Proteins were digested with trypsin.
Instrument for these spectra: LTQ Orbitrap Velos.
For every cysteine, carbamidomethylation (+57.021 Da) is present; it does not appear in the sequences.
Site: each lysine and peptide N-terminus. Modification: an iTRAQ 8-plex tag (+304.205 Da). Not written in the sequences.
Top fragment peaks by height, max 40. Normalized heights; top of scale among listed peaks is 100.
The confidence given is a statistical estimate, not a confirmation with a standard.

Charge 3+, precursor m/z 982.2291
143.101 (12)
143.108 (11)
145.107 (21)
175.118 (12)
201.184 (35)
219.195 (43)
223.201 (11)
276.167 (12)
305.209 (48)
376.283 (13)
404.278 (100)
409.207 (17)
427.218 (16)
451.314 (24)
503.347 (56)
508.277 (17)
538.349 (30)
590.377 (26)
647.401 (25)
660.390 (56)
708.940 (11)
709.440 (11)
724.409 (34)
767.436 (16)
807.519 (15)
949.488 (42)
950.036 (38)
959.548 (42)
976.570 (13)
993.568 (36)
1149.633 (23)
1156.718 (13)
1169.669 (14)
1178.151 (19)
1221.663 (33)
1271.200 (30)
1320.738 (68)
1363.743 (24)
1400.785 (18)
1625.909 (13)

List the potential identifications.
VVSGPGGTPIIEVDYKGESK
Assignment confidence: near certain

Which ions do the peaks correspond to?
y1 = 451.31, y2 = 538.35, y4 = 724.41, y5 = 1156.72, y6^2 = 660.39, y8^2 = 767.44, y12^2 = 993.57, y16^2 = 1149.63, y17^2 = 1178.15, y18^2 = 1221.66, y19^2 = 1271.20, b1 = 404.28, b2 = 503.35, b3 = 590.38, b4 = 647.40, b8 = 959.55, b10 = 1169.67, b14 = 1625.91, a1 = 376.28, whole tag = 305.21